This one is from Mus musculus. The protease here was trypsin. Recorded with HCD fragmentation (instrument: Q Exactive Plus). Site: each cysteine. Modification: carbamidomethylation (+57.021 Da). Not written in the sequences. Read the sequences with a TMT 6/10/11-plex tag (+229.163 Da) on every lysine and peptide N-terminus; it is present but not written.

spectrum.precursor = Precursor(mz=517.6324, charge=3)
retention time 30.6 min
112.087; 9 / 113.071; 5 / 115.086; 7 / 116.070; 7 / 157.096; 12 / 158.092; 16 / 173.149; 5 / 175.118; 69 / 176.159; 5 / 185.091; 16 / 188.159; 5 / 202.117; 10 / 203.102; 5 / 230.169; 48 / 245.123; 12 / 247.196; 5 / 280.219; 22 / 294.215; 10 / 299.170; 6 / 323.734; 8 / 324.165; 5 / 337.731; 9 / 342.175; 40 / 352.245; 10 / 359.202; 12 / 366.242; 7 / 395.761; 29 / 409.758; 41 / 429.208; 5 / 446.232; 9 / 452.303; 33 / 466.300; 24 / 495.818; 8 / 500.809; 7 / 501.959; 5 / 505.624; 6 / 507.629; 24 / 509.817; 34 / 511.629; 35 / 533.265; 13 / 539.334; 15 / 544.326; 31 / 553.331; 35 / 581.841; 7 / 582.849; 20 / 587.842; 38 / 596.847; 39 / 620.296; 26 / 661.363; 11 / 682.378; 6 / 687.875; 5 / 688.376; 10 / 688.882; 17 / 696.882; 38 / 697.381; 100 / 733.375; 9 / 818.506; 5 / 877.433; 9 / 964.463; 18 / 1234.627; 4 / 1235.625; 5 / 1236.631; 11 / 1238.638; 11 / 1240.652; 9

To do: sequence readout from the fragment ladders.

For the precursor at m/z 517.6324 in charge state 3+, the neutral mass is 1549.875 Da.

y series, C-terminal residue first, counted from water plus a proton (19.018):
y1 175.118: +156.100 = R
y3 359.202: +184.084 = possibly P + S
y4 446.232: +87.030 = S
y5 533.265: +87.033 = S
y6 620.296: +87.031 = S
y7 733.375: +113.079 = L/I
y9 877.433: +144.058 = possibly G + S
y10 964.463: +87.030 = S
Remaining mass between the last y ion and MH+: 586.42 = K(+229.16) with the terminal +229.16

Combined: KS(144.058 Da)LSSS(184.084 Da)R. These steps give only the mass of each gap. L is written for L/I.

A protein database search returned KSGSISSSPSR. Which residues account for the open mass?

The gap of 144.058 is GS, calculated 144.053.
The gap of 184.084 is PS, calculated 184.085.
Its calculated mass is 1549.883 Da, and the precursor gives 1549.875.

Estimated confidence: high
Identified fragments: y1 175.118, intact tag 230.169, b4++ 409.758, y3-NH3 342.175, b8++ 596.847, b8-H2O++ 587.842, p-H2O+++ 511.629, b7++ 553.331, b6++ 509.817, b7-H2O++ 544.326, y6 620.296, b5++ 466.300, y10 964.463, b10++ 688.882, int SP 185.091, y1-NH3 158.092, y5 533.265, y3 359.202, int SP-CO 157.096, y2-NH3 245.123, b1++ 294.215, y4 446.232, b2++ 337.731, y7 733.375, R-NH3 immonium 112.087, y9 877.433, b3++ 366.242, b6-H2O++ 500.809, b4 818.506, y4-NH3 429.208